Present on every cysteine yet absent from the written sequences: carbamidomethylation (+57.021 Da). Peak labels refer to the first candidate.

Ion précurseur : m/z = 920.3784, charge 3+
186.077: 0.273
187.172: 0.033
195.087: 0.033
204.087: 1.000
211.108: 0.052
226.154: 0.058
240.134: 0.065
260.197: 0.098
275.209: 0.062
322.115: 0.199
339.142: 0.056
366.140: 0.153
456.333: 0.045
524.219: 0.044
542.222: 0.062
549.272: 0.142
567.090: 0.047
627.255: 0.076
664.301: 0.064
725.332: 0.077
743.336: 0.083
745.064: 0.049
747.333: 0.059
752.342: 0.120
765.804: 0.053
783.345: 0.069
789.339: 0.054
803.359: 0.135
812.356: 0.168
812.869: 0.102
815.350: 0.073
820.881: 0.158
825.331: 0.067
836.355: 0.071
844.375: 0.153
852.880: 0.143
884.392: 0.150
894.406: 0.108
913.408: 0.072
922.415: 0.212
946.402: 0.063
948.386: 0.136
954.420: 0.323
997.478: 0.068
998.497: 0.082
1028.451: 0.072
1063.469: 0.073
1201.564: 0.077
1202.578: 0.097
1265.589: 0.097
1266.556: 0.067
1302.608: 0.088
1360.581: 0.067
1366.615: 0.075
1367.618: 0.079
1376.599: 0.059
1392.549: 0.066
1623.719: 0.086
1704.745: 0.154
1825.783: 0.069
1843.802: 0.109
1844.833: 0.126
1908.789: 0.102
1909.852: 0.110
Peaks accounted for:
- 260.197: y2
- 549.272: y4
- 664.301: y5
- 948.386: y7
- 1366.615: y11
- 752.342: y12^2
- 339.142: b3
- 747.333: y6-64
- 884.392: y7-64
- 997.478: y8-64
- 1201.564: y10-64
- 743.336: y12-18^2
- 322.115: b3-17
- 627.255: b6-17
- 186.077: ox HexNAc-H2O
- 204.087: ox HexNAc
- 366.140: ox HexHexNAc
- 852.880: Y0^2
- 954.420: Y1^2
- 1704.745: Y0
- 1202.578: y10-64 13C
- 1367.618: y11 13C
Proposed peptide: SN[Glycan:HexNAc2Hex4]HTGFLHM[Oxidation]DCEIK (confidence 90%)
Share of listed intensity explained: 51% | Cleavages seen: 6 of 13 | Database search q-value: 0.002 | Protein match: Inactive rhomboid protein 2 (RHBDF2, Q6PJF5) | Position in protein: 583-596 | Protein's organism: Homo sapiens | Order not shown by the fragments: S1-N2, T4-L7, H8-M9, C11-E12, I13-K14

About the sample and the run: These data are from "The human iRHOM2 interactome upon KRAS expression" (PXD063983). Organism of origin: Homo sapiens. Experimental condition: material: cells (anti-HA immunoprecipitate); genotype: HA-iRhom2 wild type; treatment: KRAS G12V expression; medium: DMEM high glucose with 10% FBS; extract: anti-HA pull-down, on-bead tryptic digest. The proteins had been digested by trypsin. Data were collected with HCD fragmentation on Q Exactive.